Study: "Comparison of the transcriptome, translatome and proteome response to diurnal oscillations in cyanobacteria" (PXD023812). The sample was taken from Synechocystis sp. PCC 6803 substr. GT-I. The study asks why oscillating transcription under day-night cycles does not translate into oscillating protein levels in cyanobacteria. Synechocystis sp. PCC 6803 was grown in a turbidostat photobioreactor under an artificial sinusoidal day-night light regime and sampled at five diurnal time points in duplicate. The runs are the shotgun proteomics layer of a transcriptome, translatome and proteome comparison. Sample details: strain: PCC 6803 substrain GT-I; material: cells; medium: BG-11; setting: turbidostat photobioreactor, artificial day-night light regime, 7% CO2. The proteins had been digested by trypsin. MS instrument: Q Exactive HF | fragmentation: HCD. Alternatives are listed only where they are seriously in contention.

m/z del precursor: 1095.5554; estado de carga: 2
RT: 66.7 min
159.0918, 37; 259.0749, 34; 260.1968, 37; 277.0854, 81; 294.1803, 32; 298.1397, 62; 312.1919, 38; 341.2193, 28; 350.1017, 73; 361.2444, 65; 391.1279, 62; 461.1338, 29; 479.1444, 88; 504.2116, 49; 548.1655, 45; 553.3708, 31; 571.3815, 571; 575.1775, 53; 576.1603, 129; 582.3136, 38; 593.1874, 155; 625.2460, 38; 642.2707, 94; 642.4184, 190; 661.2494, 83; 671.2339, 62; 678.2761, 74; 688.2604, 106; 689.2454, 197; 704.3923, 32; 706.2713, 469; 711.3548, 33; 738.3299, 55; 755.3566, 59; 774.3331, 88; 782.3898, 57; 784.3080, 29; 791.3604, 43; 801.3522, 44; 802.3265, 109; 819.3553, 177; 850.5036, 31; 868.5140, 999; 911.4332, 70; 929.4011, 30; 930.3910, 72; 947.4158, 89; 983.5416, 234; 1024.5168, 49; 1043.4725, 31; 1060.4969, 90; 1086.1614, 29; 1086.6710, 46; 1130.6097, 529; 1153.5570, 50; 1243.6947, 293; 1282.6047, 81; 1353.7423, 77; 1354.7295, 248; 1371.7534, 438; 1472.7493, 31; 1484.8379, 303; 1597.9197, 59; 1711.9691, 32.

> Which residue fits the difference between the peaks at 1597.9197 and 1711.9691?
Delta = 114.0494; match: asparagine (N) (residue mass 114.0429).

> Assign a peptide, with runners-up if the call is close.
SDM[+15.9949]ENLIQIFDPEAPLTIK
Estimated confidence: high

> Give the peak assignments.
259.0749 (int(M[+15.9949]E-H2O)), 260.1968 (y2), 277.0854 (int(M[+15.9949]E)), 294.1803 (int(PLT-H2O)), 298.1397 (int(PEA)), 312.1919 (int(PLT)), 341.2193 (int(NLI)), 350.1017 (b3), 361.2444 (y3), 391.1279 (int(M[+15.9949]EN)), 461.1338 (b4-H2O), 479.1444 (b4), 504.2116 (int(M[+15.9949]ENL)), 553.3708 (y5-H2O), 571.3815 (y5), 575.1775 (b5-H2O), 576.1603 (b5-NH3), 593.1874 (b5), 642.2707 (b6-CH4SO), 642.4184 (y6), 678.2761 (a6), 688.2604 (b6-H2O), 689.2454 (b6-NH3), 706.2713 (b6), 755.3566 (b7-CH4SO), 791.3604 (a7), 801.3522 (b7-H2O), 802.3265 (b7-NH3), 819.3553 (b7), 850.5036 (y8-H2O), 868.5140 (y8), 929.4011 (b8-H2O), 930.3910 (b8-NH3), 947.4158 (b8), 983.5416 (y9), 1043.4725 (b9-NH3), 1060.4969 (b9), 1130.6097 (y10), 1243.6947 (y11), 1353.7423 (y12-H2O), 1354.7295 (y12-NH3), 1371.7534 (y12), 1484.8379 (y13), 1597.9197 (y14), 1711.9691 (y15)